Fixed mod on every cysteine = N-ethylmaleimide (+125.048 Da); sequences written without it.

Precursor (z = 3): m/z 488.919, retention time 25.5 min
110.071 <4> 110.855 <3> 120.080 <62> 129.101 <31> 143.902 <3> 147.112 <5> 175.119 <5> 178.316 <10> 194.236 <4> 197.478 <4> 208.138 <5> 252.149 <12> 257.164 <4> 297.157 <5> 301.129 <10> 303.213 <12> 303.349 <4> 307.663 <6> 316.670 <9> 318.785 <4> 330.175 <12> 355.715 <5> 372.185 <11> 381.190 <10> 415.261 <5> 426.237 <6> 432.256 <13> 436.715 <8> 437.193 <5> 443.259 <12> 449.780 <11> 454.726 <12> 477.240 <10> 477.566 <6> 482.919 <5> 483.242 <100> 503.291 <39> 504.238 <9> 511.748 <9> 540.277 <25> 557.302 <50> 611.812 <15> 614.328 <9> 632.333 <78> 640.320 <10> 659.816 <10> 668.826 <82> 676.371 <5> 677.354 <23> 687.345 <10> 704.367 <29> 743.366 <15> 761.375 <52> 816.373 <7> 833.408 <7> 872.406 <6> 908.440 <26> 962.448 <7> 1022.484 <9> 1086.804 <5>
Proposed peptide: KGGSINFEEAERK 0.99
PTMs: none; Chemical formula: C62H101N19O22; Share of listed intensity explained: 83%; Cleavages seen: 12 of 12; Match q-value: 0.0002; Precursor neutral mass: 1463.735 Da; Order taken from the database: none
Fragment ions:
imm. F	120.08
y1-H2O	129.10
y1	147.11
y4++	252.15
y2	303.21
y5-H2O++	307.66
y5++	316.67
b4	330.18
y6-H2O++	372.19
y6++	381.19
b5-NH3	426.24
y3	432.26
b5	443.26
y7++	454.73
p-H2O+++	482.92
p-NH3+++	483.24
y4	503.29
y8++	511.75
b6-NH3	540.28
b6	557.30
y10++	611.81
y5-H2O	614.33
y5	632.33
y11++	640.32
b12++	659.82
y12++	668.83
a7	676.37
b7-NH3	687.35
b7	704.37
y6-H2O	743.37
y6	761.38
b8	833.41
y7	908.44
b9	962.45
y8	1022.48

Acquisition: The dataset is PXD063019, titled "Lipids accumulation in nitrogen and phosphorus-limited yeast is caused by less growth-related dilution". The study's record names Yarrowia lipolytica and Rhodotorula toruloides. Conditions of this sample: strain: IFO0880; material: cells; method: label-free data-dependent acquisition, Orbitrap Fusion Lumos. Digest: trypsin. Precursor fragmentation: HCD.